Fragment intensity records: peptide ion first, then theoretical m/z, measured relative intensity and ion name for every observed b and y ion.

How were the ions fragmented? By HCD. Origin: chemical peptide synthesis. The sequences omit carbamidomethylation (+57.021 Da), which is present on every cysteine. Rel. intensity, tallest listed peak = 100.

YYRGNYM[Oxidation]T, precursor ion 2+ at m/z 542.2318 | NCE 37
120.07 : 30% = y1+
267.10 : 13% = y2+
483.24 : 12% = b3+
654.30 : 100% = b5+
817.36 : 98% = b6+

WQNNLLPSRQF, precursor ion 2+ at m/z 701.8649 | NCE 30
166.09 : 4% = y1+
315.15 : 16% = b2+
429.19 : 4% = b3+
543.23 : 3% = b4+
634.33 : 100% = y5+
656.32 : 10% = b5+
747.41 : 35% = y6+
769.40 : 4% = b6+
860.50 : 11% = y7+
974.54 : 9% = y8+
1088.58 : 39% = y9+
1216.64 : 5% = y10+

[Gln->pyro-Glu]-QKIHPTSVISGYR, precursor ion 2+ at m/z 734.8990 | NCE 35
175.12 : 8% = y1+
240.13 : 8% = b2+
353.22 : 4% = b3+
395.20 : 2% = y3+
482.24 : 5% = y4+
490.28 : 40% = b4+
558.79 : 8% = y10++
595.32 : 5% = y5+
694.39 : 3% = y6+
781.42 : 8% = y7+
874.48 : 1% = b8+
882.47 : 10% = y8+
979.52 : 100% = y9+
1116.58 : 5% = y10+

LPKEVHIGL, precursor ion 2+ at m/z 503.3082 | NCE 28
132.10 : 1% = y1+
189.12 : 4% = y2+
211.14 : 5% = b2+
302.21 : 6% = y3+
352.71 : 21% = b6++
398.24 : 12% = y7++
409.25 : 12% = b7++
437.76 : 10% = b8++
439.27 : 5% = y4+
446.77 : 100% = y8++
468.28 : 2% = b4+
538.33 : 3% = y5+
567.35 : 2% = b5+
667.38 : 7% = y6+
704.41 : 16% = b6+
795.47 : 13% = y7+
817.49 : 1% = b7+
892.53 : 9% = y8+

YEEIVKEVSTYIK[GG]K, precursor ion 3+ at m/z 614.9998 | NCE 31
147.11 : 8% = y1+
293.11 : 71% = b2+
333.20 : 5% = y4++
383.73 : 3% = y5++
389.25 : 41% = y2+
422.16 : 28% = b3+
427.24 : 3% = y6++
446.23 : 6% = b7++
495.76 : 2% = b8++
502.33 : 35% = y3+
535.24 : 10% = b4+
539.28 : 1% = b9++
605.35 : 34% = y9++
634.31 : 8% = b5+
654.88 : 32% = y10++
665.40 : 35% = y4+
711.42 : 20% = y11++
762.40 : 2% = b6+
766.45 : 27% = y5+
775.94 : 100% = y12++
840.46 : 45% = y13++
853.48 : 43% = y6+
891.45 : 15% = b7+
952.55 : 18% = y7+
990.51 : 6% = b8+
1077.55 : 3% = b9+
1081.59 : 22% = y8+
1178.59 : 3% = b10+
1209.68 : 7% = y9+
1308.75 : 3% = y10+

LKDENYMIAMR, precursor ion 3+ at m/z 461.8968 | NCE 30
175.12 : 18% = y1+
242.19 : 2% = b2+
245.64 : 2% = y4++
306.16 : 10% = y2+
357.21 : 2% = b3+
377.20 : 60% = y3+
382.18 : 2% = b6++
486.26 : 2% = b4+
490.28 : 100% = y4+
600.30 : 10% = b5+
621.32 : 29% = y5+
635.80 : 2% = y10++
763.36 : 20% = b6+
784.38 : 3% = y6+
894.40 : 6% = b7+